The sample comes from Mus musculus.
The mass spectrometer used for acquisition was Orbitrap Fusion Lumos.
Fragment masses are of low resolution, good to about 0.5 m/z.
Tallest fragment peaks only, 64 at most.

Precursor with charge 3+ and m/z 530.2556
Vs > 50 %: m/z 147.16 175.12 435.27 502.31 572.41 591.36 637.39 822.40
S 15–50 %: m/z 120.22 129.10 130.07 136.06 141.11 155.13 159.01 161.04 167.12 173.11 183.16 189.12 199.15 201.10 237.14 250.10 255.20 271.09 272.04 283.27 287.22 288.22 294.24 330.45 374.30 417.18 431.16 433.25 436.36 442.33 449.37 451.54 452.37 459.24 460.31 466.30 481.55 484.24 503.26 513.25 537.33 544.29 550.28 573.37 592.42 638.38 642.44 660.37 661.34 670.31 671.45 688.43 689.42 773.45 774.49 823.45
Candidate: KGS[+79.9663]FGLPGQSDFLR
Match confidence: confident, 99%
Not ruled out: none close
Intensity explained: 27%
Bonds covered: 7 of 13
Taxon: Mus musculus
Residues the ladder does not order: K1-L6, G8-Q9
Ions assigned: Imm-F 120.22, y1 175.12, b3-H3PO4 255.20, y2 288.22, y3 435.27, b5-H3PO4 459.24, y8++ 460.31, y4 550.28, y5 637.39, y5 13C 638.38, b12-H2O++ 642.44, b6 670.31, b6 13C 671.45, y7 822.40, y7 13C 823.45